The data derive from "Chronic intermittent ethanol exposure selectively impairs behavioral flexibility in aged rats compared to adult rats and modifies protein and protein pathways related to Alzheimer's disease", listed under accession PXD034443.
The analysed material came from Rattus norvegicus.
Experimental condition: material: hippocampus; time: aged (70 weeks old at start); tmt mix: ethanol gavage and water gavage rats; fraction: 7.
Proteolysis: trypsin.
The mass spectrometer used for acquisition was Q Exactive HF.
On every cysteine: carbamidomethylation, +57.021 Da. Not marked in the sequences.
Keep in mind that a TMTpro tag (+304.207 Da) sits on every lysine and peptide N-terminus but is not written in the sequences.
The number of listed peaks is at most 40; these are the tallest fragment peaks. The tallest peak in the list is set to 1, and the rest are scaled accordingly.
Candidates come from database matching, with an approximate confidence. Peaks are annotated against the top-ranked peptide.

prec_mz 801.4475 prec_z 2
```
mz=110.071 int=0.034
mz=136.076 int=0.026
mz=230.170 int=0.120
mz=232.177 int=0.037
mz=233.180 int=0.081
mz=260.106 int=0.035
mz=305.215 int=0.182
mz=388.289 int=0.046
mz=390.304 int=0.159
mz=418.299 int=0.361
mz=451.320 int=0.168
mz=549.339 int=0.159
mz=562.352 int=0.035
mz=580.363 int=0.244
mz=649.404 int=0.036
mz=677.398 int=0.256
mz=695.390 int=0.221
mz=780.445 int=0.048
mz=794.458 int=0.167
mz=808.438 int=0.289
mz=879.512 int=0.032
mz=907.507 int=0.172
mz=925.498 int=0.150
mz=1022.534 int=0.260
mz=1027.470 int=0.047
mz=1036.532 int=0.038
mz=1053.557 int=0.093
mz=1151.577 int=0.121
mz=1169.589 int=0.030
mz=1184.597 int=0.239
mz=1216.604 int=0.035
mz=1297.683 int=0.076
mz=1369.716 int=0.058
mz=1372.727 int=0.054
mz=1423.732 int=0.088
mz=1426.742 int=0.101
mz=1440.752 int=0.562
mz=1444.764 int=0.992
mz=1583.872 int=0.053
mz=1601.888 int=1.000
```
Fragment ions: {"260.11": "int MQ", "305.22": "intact tag", "390.30": "a1", "418.30": "b1", "451.32": "y1", "549.34": "b2", "562.35": "y2-18", "580.36": "y2", "649.40": "a3", "677.40": "b3", "695.39": "y3", "780.45": "a4", "794.46": "y4", "808.44": "b4", "879.51": "a5", "907.51": "b5", "925.50": "y5", "1022.53": "b6", "1036.53": "y6-17", "1053.56": "y6", "1151.58": "b7", "1184.60": "y7", "1601.89": "p"}
Possible sequences:
1) IMQMVDEK - 99%
PTMs: only the fixed ones
Theoretical neutral mass: 1600.8814 Da
Mass error: -0.6 ppm
Intensity explained: 65%
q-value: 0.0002
Order taken from the database: none